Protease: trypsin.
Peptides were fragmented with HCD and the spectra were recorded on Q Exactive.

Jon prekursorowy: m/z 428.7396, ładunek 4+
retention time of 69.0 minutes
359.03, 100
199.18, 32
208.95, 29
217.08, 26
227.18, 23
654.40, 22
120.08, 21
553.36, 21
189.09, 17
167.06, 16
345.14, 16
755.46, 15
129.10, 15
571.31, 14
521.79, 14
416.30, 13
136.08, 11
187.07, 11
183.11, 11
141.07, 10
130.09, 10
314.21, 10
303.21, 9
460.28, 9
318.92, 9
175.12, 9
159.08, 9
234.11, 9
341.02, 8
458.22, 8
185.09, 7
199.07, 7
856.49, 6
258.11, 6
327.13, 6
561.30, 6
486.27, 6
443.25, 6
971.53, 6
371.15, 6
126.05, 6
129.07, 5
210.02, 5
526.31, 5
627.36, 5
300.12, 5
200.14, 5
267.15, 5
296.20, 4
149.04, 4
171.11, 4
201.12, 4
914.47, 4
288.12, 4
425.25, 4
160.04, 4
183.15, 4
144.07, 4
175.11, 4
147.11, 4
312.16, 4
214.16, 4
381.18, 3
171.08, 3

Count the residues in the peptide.
The peptide has 15 residues.

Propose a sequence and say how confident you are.
LLSEQVADTTTHLRK, probability 99%

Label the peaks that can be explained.
y1-H2O 129.10 | y1-NH3 130.09 | y1 147.11 | a2 199.18 | y3-NH3++ 200.14 | b2 227.18 | internal ADT 288.12 | b3-H2O 296.20 | y2 303.21 | b3 314.21 | internal SEQ-H2O 327.13 | internal SEQ 345.14 | y3 416.30 | b4-H2O 425.25 | b4 443.25 | internal LSEQ 458.22 | y8++ 486.27 | y9++ 521.79 | y4 553.36 | b5 571.31 | y5 654.40 | y6 755.46 | y7 856.49 | y8 971.53